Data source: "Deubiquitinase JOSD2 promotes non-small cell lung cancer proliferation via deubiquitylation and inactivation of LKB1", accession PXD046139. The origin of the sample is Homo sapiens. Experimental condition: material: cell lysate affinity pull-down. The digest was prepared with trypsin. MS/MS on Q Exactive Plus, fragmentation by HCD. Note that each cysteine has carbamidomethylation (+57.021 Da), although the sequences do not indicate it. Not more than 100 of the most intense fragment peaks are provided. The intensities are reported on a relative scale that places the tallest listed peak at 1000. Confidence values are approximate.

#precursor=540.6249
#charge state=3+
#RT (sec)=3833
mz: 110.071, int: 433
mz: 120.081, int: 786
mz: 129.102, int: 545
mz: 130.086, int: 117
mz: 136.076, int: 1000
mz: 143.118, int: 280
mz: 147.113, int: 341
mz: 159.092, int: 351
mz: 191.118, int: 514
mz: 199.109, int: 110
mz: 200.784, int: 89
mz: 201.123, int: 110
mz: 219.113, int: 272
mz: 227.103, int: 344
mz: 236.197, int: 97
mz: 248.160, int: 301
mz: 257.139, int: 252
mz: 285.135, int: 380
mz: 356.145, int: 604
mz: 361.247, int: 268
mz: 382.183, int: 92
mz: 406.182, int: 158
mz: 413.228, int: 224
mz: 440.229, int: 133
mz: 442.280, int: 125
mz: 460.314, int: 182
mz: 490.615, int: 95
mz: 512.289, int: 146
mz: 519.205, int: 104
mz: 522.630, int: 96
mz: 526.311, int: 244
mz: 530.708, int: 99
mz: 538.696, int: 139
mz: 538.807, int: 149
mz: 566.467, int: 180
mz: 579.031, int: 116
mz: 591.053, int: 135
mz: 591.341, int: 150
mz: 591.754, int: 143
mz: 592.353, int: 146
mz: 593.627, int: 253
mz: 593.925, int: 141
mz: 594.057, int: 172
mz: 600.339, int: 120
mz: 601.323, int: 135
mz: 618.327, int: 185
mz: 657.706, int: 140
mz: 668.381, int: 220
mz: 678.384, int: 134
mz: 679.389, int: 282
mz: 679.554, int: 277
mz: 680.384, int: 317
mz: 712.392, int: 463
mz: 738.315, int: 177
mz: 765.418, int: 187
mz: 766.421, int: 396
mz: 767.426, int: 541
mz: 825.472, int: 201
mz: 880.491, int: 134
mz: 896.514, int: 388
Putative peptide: HFPGWVALWLHTR
Estimated probability: 99%
Chemical formula: C80H110N22O15; Calculated mass: 1618.8521 Da; Bond coverage: 8 of 12; From protein: DNA-binding protein REPIN1 (REPIN1, Q9BWE0); Location: 65-77; Protein's organism: Homo sapiens; Observed mass: 1618.853 Da; Residues whose order the peaks leave open: H1-F2, W5-V6, H11-R13
Peak identities: {"110.071": "Imm-H", "120.081": "Imm-F", "159.092": "Imm-W", "257.139": "a2", "285.135": "b2", "382.183": "b3", "413.228": "y3", "440.229": "int(PGWV)", "526.311": "y4", "591.341": "y9++", "668.381": "y11++", "712.392": "y5", "825.472": "y6", "896.514": "y7"}